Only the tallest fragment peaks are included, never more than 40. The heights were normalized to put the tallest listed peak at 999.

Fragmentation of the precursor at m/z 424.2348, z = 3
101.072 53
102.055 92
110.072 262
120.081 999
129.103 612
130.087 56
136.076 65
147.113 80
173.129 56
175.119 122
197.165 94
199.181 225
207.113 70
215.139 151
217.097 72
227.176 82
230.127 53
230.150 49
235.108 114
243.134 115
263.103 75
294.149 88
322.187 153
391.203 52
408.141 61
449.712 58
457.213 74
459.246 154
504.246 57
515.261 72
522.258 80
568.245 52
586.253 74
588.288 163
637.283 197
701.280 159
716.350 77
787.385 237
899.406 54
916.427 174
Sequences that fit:
1) KLLEAQEHFR (prob. 0.99)
Modified residues: none
Error: -0.3 ppm
Matched intensity: 60%
Backbone bonds with an ion: 8 of 9
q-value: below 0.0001
Protein: Spectrin alpha chain, non-erythrocytic 1 (sptan1, A0A8C4ER16)
Protein positions: 2085-2094
Protein's organism: Dicentrarchus labrax
Annotated peaks:
ion	m/z
imm. Q	101.072
imm. E	102.055
imm. H	110.072
imm. F	120.081
y1	175.119
internal LL-CO	199.181
internal LE-CO	215.139
internal LL	227.176
y3++	230.127
internal LE	243.134
y2	322.187
y7-H2O++	449.712
y3	459.246
y8++	515.261
y4	588.288
y5	716.350
y6	787.385
y7-NH3	899.406
y7	916.427

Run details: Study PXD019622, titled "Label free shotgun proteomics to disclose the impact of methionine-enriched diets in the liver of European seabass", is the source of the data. The biological source of the sample is Dicentrarchus labrax. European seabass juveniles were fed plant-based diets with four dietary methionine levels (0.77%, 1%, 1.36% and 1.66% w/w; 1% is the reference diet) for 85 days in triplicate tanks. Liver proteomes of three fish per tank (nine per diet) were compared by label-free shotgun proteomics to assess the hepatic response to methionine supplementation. Experimental condition: material: liver; time: 85 days of feeding. Proteins were cut into peptides with trypsin. The measurements were made on Q Exactive.